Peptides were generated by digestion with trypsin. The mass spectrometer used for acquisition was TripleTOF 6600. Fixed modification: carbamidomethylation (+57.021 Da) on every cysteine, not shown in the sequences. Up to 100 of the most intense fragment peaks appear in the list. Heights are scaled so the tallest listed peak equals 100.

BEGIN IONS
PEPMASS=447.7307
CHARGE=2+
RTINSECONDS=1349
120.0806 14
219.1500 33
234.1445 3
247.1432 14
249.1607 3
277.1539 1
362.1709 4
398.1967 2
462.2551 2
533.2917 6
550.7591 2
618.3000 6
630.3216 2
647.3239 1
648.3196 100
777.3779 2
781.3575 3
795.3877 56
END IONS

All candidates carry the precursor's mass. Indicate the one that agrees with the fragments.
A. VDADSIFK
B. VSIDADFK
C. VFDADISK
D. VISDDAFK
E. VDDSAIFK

C - VFDADISK.

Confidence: almost certain
Peak identities: 648.3196 [y6]; 795.3877 [y7]; 219.1500 [a2]; 120.0806 [imm(F)]; 247.1432 [b2]; 533.2917 [y5]; 362.1709 [b3]; 234.1445 [y2]; 398.1967 [y7++]; 462.2551 [y4]; 777.3779 [y7-H2O]